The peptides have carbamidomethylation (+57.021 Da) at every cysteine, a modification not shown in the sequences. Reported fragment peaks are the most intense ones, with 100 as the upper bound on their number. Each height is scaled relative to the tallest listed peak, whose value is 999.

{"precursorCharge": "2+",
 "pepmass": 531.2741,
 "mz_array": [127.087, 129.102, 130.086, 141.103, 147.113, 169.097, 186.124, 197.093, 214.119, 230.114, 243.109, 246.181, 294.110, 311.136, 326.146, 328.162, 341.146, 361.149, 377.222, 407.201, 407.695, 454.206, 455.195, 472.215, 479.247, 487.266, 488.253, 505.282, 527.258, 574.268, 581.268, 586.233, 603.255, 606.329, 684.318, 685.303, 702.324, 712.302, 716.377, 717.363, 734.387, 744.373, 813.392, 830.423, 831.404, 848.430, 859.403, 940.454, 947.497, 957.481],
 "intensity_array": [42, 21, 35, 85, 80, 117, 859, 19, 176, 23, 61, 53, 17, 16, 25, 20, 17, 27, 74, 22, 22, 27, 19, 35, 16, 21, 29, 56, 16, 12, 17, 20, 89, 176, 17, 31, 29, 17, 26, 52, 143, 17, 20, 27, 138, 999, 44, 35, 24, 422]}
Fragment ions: 147.113 is y1 | 246.181 is y2 | 377.222 is y3 | 505.282 is y4 | 606.329 is y5 | 734.387 is y6 | 848.430 is y7 | 947.497 is y8 | 214.119 is b2 | 328.162 is b3 | 129.102 is y1-18 | 130.086 is y1-17 | 488.253 is y4-17 | 716.377 is y6-18 | 717.363 is y6-17 | 830.423 is y7-18 | 831.404 is y7-17 | 197.093 is b2-17 | 311.136 is b3-17 | 186.124 is a2 | 230.114 is internal QT | 243.109 is internal NQ | 472.215 is internal NQTQ
Peptide matches:
* NVNQTQMVK (very strong, 99%)
Monoisotopic mass: 1060.5335 Da; Error: +0.1 ppm; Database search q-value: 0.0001; Residues whose order the peaks leave open: none

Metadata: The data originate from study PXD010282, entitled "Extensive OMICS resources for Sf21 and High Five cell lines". Organisms in this study: Spodoptera frugiperda and Trichoplusia ni. Recorded for this sample: strain: High Five; material: cells; extract: tryptic peptides, high pH reversed-phase prefractionated; method: MaxQuant Andromeda peak list, HCD FTMS. The protease here was trypsin. Multiply charged fragments may be listed at their singly charged m/z, since the data were charge-deconvoluted.